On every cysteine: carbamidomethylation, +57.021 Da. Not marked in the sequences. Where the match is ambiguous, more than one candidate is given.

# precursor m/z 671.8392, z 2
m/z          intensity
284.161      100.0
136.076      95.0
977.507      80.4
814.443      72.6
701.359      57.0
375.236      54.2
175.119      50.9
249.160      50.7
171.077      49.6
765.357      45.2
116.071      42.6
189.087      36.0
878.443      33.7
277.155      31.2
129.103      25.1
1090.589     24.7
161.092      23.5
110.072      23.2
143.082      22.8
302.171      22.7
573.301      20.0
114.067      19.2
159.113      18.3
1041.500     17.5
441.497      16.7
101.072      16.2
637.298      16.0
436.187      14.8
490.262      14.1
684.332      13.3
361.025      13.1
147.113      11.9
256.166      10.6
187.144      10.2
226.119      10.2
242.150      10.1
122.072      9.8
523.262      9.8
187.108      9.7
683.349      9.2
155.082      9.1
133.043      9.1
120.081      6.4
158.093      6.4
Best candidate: STLYLQM[+15.9949]DSLR
Probability: 0.99
PTMs: oxidation on M7
Elemental formula: C57H95N15O20S
Calculated monoisotopic mass: 1341.6599 Da
Explained intensity: 75%
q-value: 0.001
Neutral mass: 1341.664 Da
Order taken from the database: S1-T2, S9-L10
Explained peaks:
m/z 101.072: imm. Q
m/z 136.076: imm. Y
m/z 158.093: y1-NH3
m/z 161.092: a2
m/z 171.077: b2-H2O
m/z 175.119: y1
m/z 189.087: b2
m/z 242.150: int(LQ)
m/z 249.160: int(LY-CO)
m/z 277.155: int(LY)
m/z 284.161: b3-H2O
m/z 302.171: b3
m/z 375.236: y3
m/z 490.262: y4
m/z 573.301: y5-CH4SO
m/z 637.298: y5
m/z 701.359: y6-CH4SO
m/z 765.357: y6
m/z 814.443: y7-CH4SO
m/z 878.443: y7
m/z 977.507: y8-CH4SO
m/z 1041.500: y8
m/z 1090.589: y9-CH4SO

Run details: Sample species: Rattus norvegicus. Recorded for this sample: method: nanoLC-MS/MS, data-dependent acquisition, label-free. Proteins were subjected to digestion with trypsin.